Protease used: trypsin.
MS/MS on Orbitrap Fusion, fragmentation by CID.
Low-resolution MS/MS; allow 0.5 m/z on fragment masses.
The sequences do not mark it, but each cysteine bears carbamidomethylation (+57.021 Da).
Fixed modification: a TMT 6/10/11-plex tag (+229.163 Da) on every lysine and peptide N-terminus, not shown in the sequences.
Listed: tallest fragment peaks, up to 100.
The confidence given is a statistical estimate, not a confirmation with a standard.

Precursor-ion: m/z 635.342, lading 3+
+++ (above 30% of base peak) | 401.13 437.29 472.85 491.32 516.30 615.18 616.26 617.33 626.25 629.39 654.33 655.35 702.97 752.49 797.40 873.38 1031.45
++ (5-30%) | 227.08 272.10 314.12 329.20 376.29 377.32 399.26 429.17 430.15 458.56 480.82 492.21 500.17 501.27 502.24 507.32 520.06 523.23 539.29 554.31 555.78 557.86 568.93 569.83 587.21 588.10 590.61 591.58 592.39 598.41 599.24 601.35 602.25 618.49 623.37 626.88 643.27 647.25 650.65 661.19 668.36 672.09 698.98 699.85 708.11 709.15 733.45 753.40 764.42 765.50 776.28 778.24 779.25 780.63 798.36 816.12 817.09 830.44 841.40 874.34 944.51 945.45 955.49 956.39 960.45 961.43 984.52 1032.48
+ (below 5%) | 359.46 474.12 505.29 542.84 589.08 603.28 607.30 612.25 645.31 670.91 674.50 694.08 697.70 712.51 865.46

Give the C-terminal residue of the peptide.
Arginine [R].

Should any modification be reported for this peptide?
Modifications to report: none.

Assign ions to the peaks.
272.10 -> y_2 +PR | 401.13 -> y_3 +E | 500.17 -> y_4 +V | 647.25 -> y_5 +F | 776.28 -> y_6 +E | 873.38 -> y_7 +P | 437.29 -> y_7++ | 960.45 -> y_8 +S | 480.82 -> y_8++ | 554.31 -> y_9++ +F | 329.20 -> b_1 +V | 539.29 -> b_3 +PI | 668.36 -> b_4 +E | 797.40 -> b_5 +E | 944.51 -> b_6 +F | 1031.45 -> b_7 +S | 516.30 -> b_7++ | 702.97 -> b_10++ +PEF | 752.49 -> b_11++ +V | 817.09 -> b_12++ +E | 865.46 -> b_13++ +P | 555.78 -> b_8-H2O++ | 798.36 -> b_5 M+1 | 874.34 -> y_7 M+1 | 945.45 -> b_6 M+1 | 961.43 -> y_8 M+1 | 1032.48 -> b_7 M+1

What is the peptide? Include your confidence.
VPIEEFSPEFVEPR
Certainty: very strong, 99%
Lower-ranked matches: -

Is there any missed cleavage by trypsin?
No missed cleavages.